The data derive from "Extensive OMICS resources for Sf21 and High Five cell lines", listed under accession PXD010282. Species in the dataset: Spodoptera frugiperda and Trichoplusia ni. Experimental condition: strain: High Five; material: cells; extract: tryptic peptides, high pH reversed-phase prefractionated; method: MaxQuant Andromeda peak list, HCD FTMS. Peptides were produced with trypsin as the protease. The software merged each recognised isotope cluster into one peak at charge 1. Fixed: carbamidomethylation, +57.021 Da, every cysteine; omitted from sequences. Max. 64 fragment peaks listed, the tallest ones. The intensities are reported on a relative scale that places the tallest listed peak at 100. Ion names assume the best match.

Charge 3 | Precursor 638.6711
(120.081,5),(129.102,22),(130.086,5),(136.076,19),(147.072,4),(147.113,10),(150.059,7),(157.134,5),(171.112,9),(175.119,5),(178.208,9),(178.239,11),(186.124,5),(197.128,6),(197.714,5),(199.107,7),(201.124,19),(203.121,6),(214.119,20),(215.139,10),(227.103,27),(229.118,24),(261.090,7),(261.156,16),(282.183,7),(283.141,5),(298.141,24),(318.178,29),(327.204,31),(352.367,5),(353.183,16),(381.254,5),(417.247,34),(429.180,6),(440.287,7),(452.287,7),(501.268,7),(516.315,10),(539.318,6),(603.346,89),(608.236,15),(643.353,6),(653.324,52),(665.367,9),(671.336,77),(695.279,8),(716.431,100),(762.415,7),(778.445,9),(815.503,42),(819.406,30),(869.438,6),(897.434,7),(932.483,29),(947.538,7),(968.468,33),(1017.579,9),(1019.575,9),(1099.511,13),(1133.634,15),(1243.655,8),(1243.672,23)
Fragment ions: 147.113 (y1); 261.156 (y2); 318.178 (y3); 417.247 (y4); 516.315 (y5); 603.346 (y6); 716.431 (y7); 815.503 (y8); 1017.579 (y10); 1243.672 (y12); 671.336 (b6); 897.434 (b8); 968.468 (b9); 1099.511 (b10); 129.102 (y1-H2O); 130.086 (y1-NH3); 353.183 (b3-H2O); 653.324 (b6-H2O); 215.139 (a2); 869.438 (a8); 186.124 (int(NV-CO)); 197.128 (int(VP)); 199.107 (int(PE-CO)); 201.124 (int(LS)); 214.119 (int(NV)); 227.103 (int(PE)); 298.141 (int(PEA)); 429.180 (int(PEAM))
Shortlist:
  ELQSNVPEAMVLSVVGNK, 99%
Modified residues: none
Precursor mass error: -0.7 ppm
Share of listed intensity explained: 67%
Bond coverage: 11 of 17
Neutral mass: 1912.991 Da
Order not shown by the fragments: E1-V6, P7-E8